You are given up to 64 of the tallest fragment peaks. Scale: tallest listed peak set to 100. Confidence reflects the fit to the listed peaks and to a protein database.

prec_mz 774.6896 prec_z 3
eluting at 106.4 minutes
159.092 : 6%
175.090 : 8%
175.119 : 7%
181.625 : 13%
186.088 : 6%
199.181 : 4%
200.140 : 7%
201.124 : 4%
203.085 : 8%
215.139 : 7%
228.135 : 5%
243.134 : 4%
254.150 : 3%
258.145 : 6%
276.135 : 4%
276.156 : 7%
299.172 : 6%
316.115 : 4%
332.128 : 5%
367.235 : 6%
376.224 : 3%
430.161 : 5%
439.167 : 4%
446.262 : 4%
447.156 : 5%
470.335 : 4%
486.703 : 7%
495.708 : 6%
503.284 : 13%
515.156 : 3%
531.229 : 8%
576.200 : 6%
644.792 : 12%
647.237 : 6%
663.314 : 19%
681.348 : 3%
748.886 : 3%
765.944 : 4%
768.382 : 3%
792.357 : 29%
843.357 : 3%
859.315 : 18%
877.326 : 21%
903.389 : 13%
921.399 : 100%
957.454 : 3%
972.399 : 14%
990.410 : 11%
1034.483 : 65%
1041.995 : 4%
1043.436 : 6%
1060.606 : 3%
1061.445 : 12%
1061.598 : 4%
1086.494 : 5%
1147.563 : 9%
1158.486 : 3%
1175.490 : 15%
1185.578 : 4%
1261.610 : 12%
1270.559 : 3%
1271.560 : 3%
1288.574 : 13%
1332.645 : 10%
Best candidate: MAEDEAETIANLIEEC(+57.02)GGLEK (prob. 0.99)
Modified residues: carbamidomethylation on C16; Precursor error: +2.9 ppm; Precursor neutral mass: 2321.047 Da; Residues whose order the peaks leave open: M1-A2, E7-T8, G18-L19, E20-K21
Explained peaks:
175.090: a2
186.088: internal-AN
200.140: internal-NL-CO
203.085: b2
215.139: internal-TI
228.135: internal-NL
243.134: internal-IE
258.145: y2-H2O
276.156: y2
299.172: internal-IAN
316.115: internal-AED
332.128: b3
446.262: y4
447.156: b4
503.284: y5
576.200: b5
647.237: b6
663.314: y6
792.357: y7
859.315: b8-H2O
877.326: b8
903.389: y8-H2O
921.399: y8
972.399: b9-H2O
990.410: b9
1034.483: y9
1043.436: b10-H2O
1061.445: b10
1147.563: y10
1175.490: b11
1261.610: y11
1270.559: b12-H2O
1271.560: b12-H2O iso1
1288.574: b12
1332.645: y12

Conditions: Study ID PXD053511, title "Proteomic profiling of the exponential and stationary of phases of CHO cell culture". Organism: Cricetulus griseus. Conditions of this sample: strain: CHO-K1GS (non-antibody producing); material: cell pellet; medium: CD FortiCHO with 4 mM L-glutamine; treatment: cycloheximide before harvest; dose: 100 µg/ml for 5 min; time: 96 h (exponential phase). Proteins were cut into peptides with trypsin. Mass spectrometer Orbitrap Eclipse, fragmentation HCD.